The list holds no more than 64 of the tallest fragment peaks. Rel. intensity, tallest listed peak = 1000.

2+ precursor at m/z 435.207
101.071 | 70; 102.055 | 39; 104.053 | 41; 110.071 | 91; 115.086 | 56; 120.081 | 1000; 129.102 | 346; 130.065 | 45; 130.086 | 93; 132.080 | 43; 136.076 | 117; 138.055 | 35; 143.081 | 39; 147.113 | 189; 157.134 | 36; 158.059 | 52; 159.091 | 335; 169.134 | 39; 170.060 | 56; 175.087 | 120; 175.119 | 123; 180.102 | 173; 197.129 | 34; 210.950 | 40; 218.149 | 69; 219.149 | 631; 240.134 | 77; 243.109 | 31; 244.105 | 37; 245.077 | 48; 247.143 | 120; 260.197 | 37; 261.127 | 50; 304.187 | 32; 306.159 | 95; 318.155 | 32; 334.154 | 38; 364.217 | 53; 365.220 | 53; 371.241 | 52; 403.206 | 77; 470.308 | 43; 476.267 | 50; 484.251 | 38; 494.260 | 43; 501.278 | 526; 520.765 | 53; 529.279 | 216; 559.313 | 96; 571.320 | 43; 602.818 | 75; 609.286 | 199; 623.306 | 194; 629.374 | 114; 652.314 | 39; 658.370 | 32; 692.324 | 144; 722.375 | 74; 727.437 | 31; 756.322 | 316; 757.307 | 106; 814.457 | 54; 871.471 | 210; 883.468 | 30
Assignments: 147.113 [y1 +K], 218.149 [y2 +A], 365.220 [y3 +F], 494.260 [y4 +E], 609.286 [y5 +D], 756.322 [y6 +M[Oxidation]], 261.127 [b2 +IM[Oxidation]], 129.102 [y1-H2O], 130.086 [y1-NH3], 692.324 [y6-CH4SO], 197.129 [b2-CH4SO], 403.206 [precursor-CH4SO(2+)], 102.055 [imm. E], 104.053 [imm. M], 120.081 [imm. F]
Putative peptide: IM[Oxidation]DEFAK (confidence 99%)
Monoisotopic mass: 868.4001 Da; Neutral mass: 868.399 Da
Likely interfering peptide: VFWGGQKPTQR/3 at m/z 435.23, with 175.119 [y1], 247.143 [b2], 501.278 [y4], 629.374 [y5], 814.457 [y7], 871.471 [y8]

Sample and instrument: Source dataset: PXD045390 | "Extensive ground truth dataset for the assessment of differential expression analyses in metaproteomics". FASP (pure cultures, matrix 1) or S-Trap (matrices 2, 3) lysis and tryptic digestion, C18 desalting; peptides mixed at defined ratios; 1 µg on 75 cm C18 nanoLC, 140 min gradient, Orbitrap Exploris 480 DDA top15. Proteolytic enzyme: trypsin. Fragment spectra were generated by HCD and measured on Orbitrap Exploris 480.